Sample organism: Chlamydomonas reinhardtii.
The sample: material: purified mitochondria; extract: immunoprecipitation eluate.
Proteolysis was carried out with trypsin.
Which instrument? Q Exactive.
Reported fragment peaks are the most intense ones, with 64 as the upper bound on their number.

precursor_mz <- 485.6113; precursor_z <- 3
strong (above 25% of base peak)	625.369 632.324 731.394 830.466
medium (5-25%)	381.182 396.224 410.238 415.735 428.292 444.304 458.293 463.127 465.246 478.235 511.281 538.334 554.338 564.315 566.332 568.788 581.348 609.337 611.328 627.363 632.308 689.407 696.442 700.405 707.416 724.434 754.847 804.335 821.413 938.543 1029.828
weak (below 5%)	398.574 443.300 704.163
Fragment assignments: 632.324: y5, 731.394: y6, 830.466: y7, 415.735: y7++, 554.338: b5, 625.369: b6, 724.434: b7, 938.543: b9, 707.416: b7-NH3, 696.442: a7, 396.224: int(PQAV), 410.238: int(LPQA)
Ranked matches:
- SKLPQAVVDEIQK [90%]
PTMs: none
Formula: C64H111N17O21
Calculated monoisotopic mass: 1453.8140 Da
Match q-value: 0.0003
Protein match: Uncharacterized protein (CHLRE_09g393200v5, A0A2K3DDD4)
Species: Chlamydomonas reinhardtii
Observed mass: 1453.812 Da
Stretches of unproven order: S1-Q5, E10-K13